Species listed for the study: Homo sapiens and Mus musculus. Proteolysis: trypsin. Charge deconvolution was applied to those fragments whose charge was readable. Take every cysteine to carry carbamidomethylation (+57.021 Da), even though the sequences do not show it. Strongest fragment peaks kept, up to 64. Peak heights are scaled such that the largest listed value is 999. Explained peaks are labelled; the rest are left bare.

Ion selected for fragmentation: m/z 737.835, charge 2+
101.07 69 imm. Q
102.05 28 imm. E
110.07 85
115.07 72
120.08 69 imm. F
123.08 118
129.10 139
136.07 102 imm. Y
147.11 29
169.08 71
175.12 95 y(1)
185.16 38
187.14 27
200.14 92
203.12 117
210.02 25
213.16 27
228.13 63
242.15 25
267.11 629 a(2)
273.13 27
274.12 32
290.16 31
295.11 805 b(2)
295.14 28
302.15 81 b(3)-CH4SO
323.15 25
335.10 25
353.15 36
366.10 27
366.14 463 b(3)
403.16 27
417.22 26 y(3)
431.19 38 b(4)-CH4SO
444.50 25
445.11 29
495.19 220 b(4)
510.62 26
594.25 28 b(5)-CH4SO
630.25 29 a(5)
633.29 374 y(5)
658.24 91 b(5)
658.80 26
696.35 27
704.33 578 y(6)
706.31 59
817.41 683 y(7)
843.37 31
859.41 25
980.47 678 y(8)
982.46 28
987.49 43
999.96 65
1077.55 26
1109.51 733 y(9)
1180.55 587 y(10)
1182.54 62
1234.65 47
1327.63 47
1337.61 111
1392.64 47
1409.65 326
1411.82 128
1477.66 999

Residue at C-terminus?
Arginine, i.e. R.

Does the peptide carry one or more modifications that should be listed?
Yes, namely oxidation on M1.

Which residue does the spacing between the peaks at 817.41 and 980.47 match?
The residue mass of tyrosine (Y) is 163.06, which matches the gap of 163.06.

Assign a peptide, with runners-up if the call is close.
#1 M(+15.99)FAEYLASENQR | very strong, 99%

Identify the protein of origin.
Coatomer subunit epsilon (Cope, O89079, Mus musculus), residues 86 to 97.